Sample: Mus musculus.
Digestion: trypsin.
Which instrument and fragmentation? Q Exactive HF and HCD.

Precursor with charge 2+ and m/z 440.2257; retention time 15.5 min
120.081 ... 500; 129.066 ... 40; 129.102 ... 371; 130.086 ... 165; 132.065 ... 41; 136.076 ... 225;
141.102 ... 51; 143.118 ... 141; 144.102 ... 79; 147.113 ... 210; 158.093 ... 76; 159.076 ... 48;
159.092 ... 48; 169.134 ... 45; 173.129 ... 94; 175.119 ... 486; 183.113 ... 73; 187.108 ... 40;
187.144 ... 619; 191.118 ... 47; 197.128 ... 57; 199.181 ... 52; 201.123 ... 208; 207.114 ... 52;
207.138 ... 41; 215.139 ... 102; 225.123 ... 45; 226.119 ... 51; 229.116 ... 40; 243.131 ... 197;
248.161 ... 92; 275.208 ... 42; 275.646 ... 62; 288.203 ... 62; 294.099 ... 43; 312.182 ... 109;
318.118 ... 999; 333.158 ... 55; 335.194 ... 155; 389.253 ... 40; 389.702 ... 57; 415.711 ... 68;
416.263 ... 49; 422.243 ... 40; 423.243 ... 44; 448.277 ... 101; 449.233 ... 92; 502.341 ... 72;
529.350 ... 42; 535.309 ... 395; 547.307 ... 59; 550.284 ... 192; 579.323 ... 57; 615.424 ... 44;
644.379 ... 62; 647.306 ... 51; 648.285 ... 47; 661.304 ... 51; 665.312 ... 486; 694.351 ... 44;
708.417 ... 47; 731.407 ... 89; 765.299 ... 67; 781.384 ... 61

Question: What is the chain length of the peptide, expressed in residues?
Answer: 7 residues in total.

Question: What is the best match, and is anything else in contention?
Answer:
  TLDTHHR (0.99)

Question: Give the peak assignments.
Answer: {"y1-NH3": 158.09, "y1": 175.12, "a2": 187.14, "b2-H2O": 197.13, "b2": 215.14, "y4 2+": 275.65, "y2": 312.18, "y5 2+": 333.16, "y6 2+": 389.70, "y3": 449.23, "y4": 550.28, "y5-H2O": 647.31, "y5-NH3": 648.29, "y5": 665.31}

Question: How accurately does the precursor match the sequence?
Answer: The computed m/z is 440.2252; the error is therefore +1.1 ppm.

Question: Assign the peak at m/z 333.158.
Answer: m/z 333.158 is due to y5 2+, that is, the last 5 residues (DTHHR), charge 2+.

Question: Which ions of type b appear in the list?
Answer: b2.